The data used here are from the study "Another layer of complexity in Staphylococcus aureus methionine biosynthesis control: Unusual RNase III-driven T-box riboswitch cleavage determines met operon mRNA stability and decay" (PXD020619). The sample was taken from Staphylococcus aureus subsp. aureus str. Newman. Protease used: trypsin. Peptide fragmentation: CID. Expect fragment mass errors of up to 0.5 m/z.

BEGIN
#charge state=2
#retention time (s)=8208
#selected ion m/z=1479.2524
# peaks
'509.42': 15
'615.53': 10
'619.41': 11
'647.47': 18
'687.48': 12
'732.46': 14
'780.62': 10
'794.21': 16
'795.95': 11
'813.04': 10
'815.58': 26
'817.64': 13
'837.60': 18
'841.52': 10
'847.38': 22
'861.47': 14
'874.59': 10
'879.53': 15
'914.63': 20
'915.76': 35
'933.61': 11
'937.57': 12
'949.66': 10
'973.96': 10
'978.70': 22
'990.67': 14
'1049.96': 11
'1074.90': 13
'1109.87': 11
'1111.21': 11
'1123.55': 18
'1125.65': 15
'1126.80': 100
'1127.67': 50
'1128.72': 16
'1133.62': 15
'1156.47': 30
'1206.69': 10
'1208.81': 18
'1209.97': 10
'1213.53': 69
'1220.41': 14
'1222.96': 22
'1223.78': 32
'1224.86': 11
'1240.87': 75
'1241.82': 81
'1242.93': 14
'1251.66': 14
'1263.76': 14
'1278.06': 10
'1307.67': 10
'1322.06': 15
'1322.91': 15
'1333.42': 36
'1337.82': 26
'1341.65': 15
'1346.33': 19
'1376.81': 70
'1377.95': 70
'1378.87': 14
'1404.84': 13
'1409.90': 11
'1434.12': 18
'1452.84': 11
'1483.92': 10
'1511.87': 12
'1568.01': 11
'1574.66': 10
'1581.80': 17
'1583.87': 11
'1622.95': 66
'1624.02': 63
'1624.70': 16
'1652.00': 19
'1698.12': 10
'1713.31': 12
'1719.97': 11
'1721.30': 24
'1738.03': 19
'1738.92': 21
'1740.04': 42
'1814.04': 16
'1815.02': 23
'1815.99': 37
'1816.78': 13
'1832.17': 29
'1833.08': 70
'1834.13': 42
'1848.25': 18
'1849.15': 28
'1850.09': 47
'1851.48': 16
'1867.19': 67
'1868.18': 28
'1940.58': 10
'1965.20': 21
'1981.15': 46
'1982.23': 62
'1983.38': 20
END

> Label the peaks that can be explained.
615.53 y(5); 619.41 a(5); 647.47 b(5); 815.58 y(7); 861.47 b(7)-NH3; 914.63 y(8); 933.61 y(16)++; 949.66 a(8); 1126.80 y(10); 1127.67 y(10) iso1; 1156.47 y(20)++; 1240.87 y(11); 1307.67 a(11); 1376.81 y(12); 1377.95 y(12) iso1; 1581.80 b(13); 1622.95 y(14); 1624.02 y(14) iso1; 1738.03 y(15); 1738.92 y(15) iso1; 1814.04 b(15)-H2O; 1815.02 b(15)-NH3; 1832.17 b(15); 1981.15 y(17); 1982.23 y(17) iso1

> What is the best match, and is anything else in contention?
YLQEIC[+57.0215]AVDQDFVK[+8.0142]NPDVTVEAFLK[+8.0142] (secure, 99%)

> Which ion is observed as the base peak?
m/z: 1126.80 | Ion: y(10) | Description: the last 10 residues (PDVTVEAFLK), charge 1+